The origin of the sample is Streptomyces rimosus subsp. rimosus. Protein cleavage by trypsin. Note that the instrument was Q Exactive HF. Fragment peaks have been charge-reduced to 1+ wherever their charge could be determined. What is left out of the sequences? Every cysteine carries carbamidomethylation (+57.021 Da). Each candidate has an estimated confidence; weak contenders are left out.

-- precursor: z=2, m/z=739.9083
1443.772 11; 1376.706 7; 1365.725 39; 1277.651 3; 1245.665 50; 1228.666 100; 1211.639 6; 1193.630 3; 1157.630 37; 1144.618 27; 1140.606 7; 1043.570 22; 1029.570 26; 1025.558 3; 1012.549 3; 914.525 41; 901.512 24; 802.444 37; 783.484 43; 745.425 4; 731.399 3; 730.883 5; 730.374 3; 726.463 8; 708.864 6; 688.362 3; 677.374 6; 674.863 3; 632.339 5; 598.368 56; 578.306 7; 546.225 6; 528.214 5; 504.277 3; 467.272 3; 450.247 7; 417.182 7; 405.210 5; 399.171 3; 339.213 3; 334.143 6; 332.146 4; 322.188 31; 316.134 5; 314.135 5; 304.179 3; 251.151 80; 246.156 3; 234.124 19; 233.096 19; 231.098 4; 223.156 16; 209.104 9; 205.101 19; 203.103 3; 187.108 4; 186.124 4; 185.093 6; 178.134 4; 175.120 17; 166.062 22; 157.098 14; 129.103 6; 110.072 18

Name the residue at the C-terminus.
It is arginine (R).

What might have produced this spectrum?
LHAQQVGLQVTER
Confidence: almost certain, 99%

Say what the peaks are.
175.120 -> y1, 405.210 -> y3, 504.277 -> y4, 632.339 -> y5, 745.425 -> y6, 802.444 -> y7, 901.512 -> y8, 1029.570 -> y9, 1157.630 -> y10, 1228.666 -> y11, 1365.725 -> y12, 251.151 -> b2, 322.188 -> b3, 450.247 -> b4, 578.306 -> b5, 677.374 -> b6, 1012.549 -> y9-NH3, 1140.606 -> y10-NH3, 1211.639 -> y11-NH3, 304.179 -> b3-H2O, 223.156 -> a2, 731.399 -> precursor-NH3++, 129.103 -> internal VG-CO, 157.098 -> internal VG, 203.103 -> internal TE-CO, 209.104 -> internal HA, 231.098 -> internal TE, 110.072 -> immonium H

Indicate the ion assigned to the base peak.
You are looking at y11 at m/z 1228.666, which corresponds to the last 11 residues (AQQVGLQVTER), charge 1+.

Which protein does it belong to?
ATP-dependent Clp protease ATP-binding subunit ClpC (clpC1, A0ABY3YVF4), residues 747 to 759.